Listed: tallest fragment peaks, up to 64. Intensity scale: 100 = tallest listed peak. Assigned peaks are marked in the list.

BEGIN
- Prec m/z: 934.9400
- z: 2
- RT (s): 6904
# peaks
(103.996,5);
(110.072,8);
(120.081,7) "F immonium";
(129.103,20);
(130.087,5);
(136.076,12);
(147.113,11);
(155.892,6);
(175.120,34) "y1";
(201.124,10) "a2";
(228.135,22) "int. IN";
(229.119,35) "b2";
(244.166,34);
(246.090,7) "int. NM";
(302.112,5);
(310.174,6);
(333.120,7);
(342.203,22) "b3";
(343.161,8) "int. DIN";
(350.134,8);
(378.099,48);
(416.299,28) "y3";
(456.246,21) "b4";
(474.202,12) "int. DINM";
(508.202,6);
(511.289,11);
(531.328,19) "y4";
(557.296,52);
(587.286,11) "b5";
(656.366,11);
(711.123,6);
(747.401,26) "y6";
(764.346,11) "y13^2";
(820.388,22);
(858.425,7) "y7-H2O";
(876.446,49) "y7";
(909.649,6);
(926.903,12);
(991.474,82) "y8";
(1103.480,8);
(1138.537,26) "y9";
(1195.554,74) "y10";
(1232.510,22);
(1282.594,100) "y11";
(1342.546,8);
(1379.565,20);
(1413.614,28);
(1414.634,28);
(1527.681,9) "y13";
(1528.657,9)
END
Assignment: IDINMSGFN(+0.98)ETDDLKR (99%)
Modified residues: deamidation on N9
Molecular formula: C78H125N21O30S
Calculated monoisotopic mass: 1867.8622 Da
Error: +1.7 ppm
Matched intensity: 59%
From protein: Plastin-3 (PLS3, P13797)
Protein positions: 321-336
Protein's organism: Homo sapiens
Observed mass: 1867.865 Da
Order not shown by the fragments: I1-D2, T11-D12, L14-K15

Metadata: Species sampled: Homo sapiens. Cleavage enzyme: trypsin. The experiment used HCD for fragmentation.